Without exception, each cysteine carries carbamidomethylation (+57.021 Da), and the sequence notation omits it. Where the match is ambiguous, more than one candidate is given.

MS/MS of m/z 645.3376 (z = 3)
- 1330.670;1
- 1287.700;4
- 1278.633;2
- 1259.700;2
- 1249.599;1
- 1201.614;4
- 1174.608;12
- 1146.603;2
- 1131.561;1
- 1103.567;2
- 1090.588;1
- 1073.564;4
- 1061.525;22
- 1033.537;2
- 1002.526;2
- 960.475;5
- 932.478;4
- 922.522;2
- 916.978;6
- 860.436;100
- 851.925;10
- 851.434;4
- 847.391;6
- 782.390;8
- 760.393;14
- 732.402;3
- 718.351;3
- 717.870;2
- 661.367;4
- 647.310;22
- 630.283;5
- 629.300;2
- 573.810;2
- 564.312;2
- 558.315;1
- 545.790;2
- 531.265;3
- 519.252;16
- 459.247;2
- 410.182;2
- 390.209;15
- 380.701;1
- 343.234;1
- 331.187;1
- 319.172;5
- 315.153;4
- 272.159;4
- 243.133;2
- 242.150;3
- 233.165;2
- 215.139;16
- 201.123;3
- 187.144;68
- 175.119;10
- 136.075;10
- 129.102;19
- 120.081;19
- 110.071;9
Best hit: TLGVERFEEILQEAGSR
Probability: 0.99
Share of listed intensity explained: 80%
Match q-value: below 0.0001
Organism: Homo sapiens
Residues the ladder does not order: G15-S16
Fragment assignments:
- 1330.670;1 (?)
- 1287.700;4 (b11)
- 1278.633;2 (y11)
- 1259.700;2 (a11)
- 1249.599;1 (?)
- 1201.614;4 (?)
- 1174.608;12 (b10)
- 1146.603;2 (?)
- 1131.561;1 (y10)
- 1103.567;2 (?)
- 1090.588;1 (?)
- 1073.564;4 (?)
- 1061.525;22 (b9)
- 1033.537;2 (?)
- 1002.526;2 (y9)
- 960.475;5 (?)
- 932.478;4 (b8)
- 922.522;2 (?)
- 916.978;6 (y16++)
- 860.436;100 (y15++)
- 851.925;10 (y15-NH3++)
- 851.434;4 (y15-H2O++)
- 847.391;6 (?)
- 782.390;8 (y13++)
- 760.393;14 (y7)
- 732.402;3 (?)
- 718.351;3 (?)
- 717.870;2 (y12++)
- 661.367;4 (?)
- 647.310;22 (y6)
- 630.283;5 (y6-NH3)
- 629.300;2 (y6-H2O)
- 573.810;2 (?)
- 564.312;2 (?)
- 558.315;1 (?)
- 545.790;2 (?)
- 531.265;3 (b9++)
- 519.252;16 (y5)
- 459.247;2 (?)
- 410.182;2 (?)
- 390.209;15 (y4)
- 380.701;1 (y7++)
- 343.234;1 (?)
- 331.187;1 (?)
- 319.172;5 (y3)
- 315.153;4 (y6-H2O++)
- 272.159;4 (b3)
- 243.133;2 (int(EI))
- 242.150;3 (int(LQ))
- 233.165;2 (?)
- 215.139;16 (b2)
- 201.123;3 (?)
- 187.144;68 (a2)
- 175.119;10 (y1)
- 136.075;10 (?)
- 129.102;19 (?)
- 120.081;19 (immonium F)
- 110.071;9 (?)

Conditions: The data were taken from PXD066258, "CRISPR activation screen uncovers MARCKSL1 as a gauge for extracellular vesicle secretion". This one is from Homo sapiens. The peptides come from proteins digested with trypsin. Fragmentation by HCD.